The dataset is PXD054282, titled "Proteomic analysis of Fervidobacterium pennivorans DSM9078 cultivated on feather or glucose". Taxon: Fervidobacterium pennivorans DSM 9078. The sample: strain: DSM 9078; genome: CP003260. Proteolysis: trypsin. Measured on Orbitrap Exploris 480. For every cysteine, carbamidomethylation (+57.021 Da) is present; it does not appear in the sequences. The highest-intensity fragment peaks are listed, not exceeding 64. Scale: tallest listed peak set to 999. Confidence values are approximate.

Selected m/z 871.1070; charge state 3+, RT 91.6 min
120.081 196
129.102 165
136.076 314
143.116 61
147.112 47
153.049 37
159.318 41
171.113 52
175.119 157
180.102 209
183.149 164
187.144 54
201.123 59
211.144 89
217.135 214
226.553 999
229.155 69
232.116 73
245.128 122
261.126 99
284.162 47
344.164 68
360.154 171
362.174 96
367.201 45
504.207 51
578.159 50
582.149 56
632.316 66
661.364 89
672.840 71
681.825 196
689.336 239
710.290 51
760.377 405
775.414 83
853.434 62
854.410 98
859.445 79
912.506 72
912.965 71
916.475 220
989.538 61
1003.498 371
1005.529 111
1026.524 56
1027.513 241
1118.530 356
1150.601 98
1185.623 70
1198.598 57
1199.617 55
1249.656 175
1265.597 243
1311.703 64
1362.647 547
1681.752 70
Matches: {"LM[+15.9949]TLNNKVYGVPFDSGVAGFFYR": 0.99}
Molecular formula: C122H179N29O33S
Explained intensity: 57%
Bond coverage: 13 of 22
Protein's organism: Fervidobacterium pennivorans
Precursor neutral mass: 2610.299 Da
Fragment ions:
120.081 imm(F)
136.076 imm(Y)
143.116 int(VA-CO)
171.113 int(VA)
175.119 y1
217.135 int(PF-CO)
245.128 int(PF)
261.126 b2
344.164 b3-H2O
360.154 int(PFD)
362.174 b3
504.207 int(PFDSG)
632.316 y4
681.825 y12(2+)
689.336 y5
760.377 y6
859.445 y7
912.506 b8-H2O
916.475 y8
1003.498 y9
1118.530 y10
1150.601 b10
1249.656 b11
1265.597 y11
1362.647 y12